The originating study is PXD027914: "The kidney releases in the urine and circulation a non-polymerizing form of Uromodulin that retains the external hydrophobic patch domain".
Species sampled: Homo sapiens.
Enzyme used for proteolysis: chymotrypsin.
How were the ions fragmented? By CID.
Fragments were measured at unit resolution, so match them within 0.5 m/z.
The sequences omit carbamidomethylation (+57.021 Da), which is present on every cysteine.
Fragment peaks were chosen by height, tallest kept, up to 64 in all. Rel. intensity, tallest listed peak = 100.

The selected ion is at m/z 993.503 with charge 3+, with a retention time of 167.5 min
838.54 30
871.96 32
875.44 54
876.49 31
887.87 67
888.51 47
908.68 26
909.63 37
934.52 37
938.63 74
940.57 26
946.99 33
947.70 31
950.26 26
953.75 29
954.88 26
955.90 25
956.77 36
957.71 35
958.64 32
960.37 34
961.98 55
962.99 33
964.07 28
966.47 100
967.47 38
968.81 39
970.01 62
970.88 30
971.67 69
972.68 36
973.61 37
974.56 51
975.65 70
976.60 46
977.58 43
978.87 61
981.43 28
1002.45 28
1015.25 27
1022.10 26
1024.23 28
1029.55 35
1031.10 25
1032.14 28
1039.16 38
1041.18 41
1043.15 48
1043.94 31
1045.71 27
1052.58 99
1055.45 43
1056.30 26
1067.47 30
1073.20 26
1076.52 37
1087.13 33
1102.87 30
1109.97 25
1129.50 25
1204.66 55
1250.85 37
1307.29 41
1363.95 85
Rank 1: GNFPGPFEEEMKGIAAVTDIPLGEIISF [fairly confident, 90%]
PTMs: none | Calculated mass: 2977.4783 Da | Protein: Acid ceramidase (ASAH1, Q13510) | Organism: Homo sapiens | Order taken from the database: G1-E8, E10-A16, T18-I20, P21-E24, S27-F28
Ions assigned: b16++ = 838.54; y8+ = 875.44; y8+ isotope = 876.49; b9+ = 975.65; b9+ isotope = 976.60; b20++ = 1052.58; y20++ = 1067.47; y11+ = 1204.66; b24++ = 1250.85; b25++ = 1307.29; b26++ = 1363.95